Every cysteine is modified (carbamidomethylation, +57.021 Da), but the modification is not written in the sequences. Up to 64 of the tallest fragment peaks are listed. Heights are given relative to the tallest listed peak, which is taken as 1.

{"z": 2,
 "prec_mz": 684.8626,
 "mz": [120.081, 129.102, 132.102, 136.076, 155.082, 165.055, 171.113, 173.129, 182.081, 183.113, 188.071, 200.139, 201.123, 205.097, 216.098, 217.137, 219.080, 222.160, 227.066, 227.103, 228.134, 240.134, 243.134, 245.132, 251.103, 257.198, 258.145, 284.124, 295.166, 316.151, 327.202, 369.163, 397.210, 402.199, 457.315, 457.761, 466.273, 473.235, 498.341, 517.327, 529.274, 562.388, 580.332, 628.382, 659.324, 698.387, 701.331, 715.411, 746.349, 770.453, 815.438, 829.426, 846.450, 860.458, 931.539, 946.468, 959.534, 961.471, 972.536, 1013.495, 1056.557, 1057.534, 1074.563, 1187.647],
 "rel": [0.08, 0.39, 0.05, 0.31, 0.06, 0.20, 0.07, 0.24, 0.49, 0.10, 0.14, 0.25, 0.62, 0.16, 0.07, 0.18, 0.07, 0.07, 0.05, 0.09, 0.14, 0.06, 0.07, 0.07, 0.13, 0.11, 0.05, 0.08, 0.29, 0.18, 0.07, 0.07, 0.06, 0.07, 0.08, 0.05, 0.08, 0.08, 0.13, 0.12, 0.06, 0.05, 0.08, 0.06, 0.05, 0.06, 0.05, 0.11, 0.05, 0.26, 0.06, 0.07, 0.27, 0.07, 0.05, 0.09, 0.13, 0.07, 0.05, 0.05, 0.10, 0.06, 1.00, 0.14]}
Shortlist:
* KKTVGNSMLDLY (99%)
Mods: none
Formula: C60H101N15O19S
Mass error: -0.9 ppm
Bonds covered: 8 of 11
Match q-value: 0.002
Precursor neutral mass: 1367.711 Da
Ion assignments:
| m/z | ion |
|---|---|
| 182.08 | y1 |
| 295.17 | y2 |
| 257.20 | b2 |
| 457.32 | b4 |
| 628.38 | b6 |
| 715.41 | b7 |
| 846.45 | b8 |
| 959.53 | b9 |
| 1074.56 | b10 |
| 1187.65 | b11 |
| 698.39 | b7-NH3 |
| 829.43 | b8-NH3 |
| 1056.56 | b10-H2O |
| 1057.53 | b10-NH3 |
| 529.27 | b10-NH3++ |
| 931.54 | a9 |
| 240.13 | TVG-H2O internal |
| 258.15 | TVG internal |
| 136.08 | Y immonium |

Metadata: Organism of origin: Caenorhabditis elegans. Conditions of this sample: strain: syp-4::ha(ie29); gfp::cosa-1(meIs8); genotype: HA-tagged SYP-4, GFP-tagged COSA-1; material: meiotic nuclei from germline; time: young adult (48 hours after L1); medium: peptone-enriched nematode growth medium with E. coli OP50; treatment: bait: anti-HA antibody (SYP-4::HA); extract: anti-HA immunoprecipitation, in-gel digestion. Protein cleavage by chymotrypsin.